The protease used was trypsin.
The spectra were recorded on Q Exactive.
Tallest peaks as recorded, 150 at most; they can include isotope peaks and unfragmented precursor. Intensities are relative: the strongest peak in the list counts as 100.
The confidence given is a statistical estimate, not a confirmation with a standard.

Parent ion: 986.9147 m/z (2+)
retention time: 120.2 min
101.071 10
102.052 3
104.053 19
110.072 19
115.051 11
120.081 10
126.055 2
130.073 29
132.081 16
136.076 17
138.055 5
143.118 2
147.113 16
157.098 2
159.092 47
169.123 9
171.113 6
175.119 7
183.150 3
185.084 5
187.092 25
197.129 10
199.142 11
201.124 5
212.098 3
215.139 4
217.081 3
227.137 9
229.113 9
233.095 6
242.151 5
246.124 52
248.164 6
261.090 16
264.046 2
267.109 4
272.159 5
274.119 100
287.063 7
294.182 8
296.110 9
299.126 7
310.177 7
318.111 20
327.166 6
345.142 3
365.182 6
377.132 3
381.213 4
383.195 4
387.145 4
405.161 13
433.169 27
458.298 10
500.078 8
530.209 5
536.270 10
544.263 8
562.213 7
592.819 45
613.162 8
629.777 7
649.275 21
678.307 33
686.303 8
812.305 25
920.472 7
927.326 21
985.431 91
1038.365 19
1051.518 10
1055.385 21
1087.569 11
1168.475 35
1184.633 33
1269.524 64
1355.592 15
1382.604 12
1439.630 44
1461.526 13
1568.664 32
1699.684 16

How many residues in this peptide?
Number of residues: 16.

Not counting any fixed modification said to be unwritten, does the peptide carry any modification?
Yes, it has methylthio (MMTS) blocking on C15.

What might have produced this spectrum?
SWMEGLTLQDYSEHC(mmts)K [99%]

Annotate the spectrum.
Imm-Q at 101.071 | Imm-M at 104.053 | Imm-H at 110.072 | Imm-Y at 136.076 | internal GL-CO at 143.118 | y1 at 147.113 | Imm-W at 159.092 | internal GL at 171.113 | internal LT-H2O at 197.129 | internal LT at 215.139 | internal SE at 217.081 | internal ME-CO at 233.095 | internal LQ at 242.151 | a2 at 246.124 | internal ME at 261.090 | internal EH at 267.109 | internal GLT at 272.159 | b2 at 274.119 | internal HC(mmts) at 287.063 | y2 at 296.110 | internal MEG at 318.111 | b3-H2O at 387.145 | b3 at 405.161 | y3 at 433.169 | y4 at 562.213 | b6-H2O at 686.303 | y6 at 812.305 | y7 at 927.326 | y8-NH3 at 1038.365 | y8 at 1055.385 | y9 at 1168.475 | y10 at 1269.524 | y11 at 1382.604 | y12 at 1439.630 | y13 at 1568.664

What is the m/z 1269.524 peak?
The annotation at m/z 1269.524 is y10, which stands for the last 10 residues (TLQDYSEHCK), charge 1+.

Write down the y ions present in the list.
y1, y2, y3, y4, y6, y7, y8, y9, y10, y11, y12 and y13.

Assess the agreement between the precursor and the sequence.
The m/z should be 986.9155 in theory, so the error is -0.8 ppm.